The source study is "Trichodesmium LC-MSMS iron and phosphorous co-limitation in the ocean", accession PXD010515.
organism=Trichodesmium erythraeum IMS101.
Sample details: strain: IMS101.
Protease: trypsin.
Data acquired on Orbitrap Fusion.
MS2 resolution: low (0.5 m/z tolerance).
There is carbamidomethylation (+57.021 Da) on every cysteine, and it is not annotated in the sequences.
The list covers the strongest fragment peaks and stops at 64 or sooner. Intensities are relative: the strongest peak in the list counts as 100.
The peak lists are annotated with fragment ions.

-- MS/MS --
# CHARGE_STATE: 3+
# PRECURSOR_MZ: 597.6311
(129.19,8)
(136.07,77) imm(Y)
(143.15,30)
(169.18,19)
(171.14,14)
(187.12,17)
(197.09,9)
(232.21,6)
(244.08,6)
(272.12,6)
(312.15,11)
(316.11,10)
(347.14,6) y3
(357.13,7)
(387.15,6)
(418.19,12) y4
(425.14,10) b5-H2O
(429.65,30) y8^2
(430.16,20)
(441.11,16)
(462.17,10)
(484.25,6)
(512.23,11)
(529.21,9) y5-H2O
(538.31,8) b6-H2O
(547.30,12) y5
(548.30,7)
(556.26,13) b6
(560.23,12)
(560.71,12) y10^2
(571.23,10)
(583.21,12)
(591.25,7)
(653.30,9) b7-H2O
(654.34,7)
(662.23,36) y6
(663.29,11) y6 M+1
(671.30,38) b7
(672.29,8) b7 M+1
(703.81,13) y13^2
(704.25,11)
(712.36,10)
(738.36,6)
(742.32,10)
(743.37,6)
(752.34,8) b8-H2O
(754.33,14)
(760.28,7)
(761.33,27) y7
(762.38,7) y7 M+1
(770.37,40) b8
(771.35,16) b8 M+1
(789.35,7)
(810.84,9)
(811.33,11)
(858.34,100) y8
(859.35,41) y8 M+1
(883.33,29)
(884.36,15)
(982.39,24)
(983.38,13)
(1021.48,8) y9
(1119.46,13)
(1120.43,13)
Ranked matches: {"AKDAGLDVYPVDEAAEK": 0.99}
Formula: C78H123N19O29 | Precursor mass error: -1.1 ppm | Share of listed intensity explained: 54% | Cleavages seen: 10 of 16 | Residues the ladder does not order: A1-A4, G5-L6, A15-K17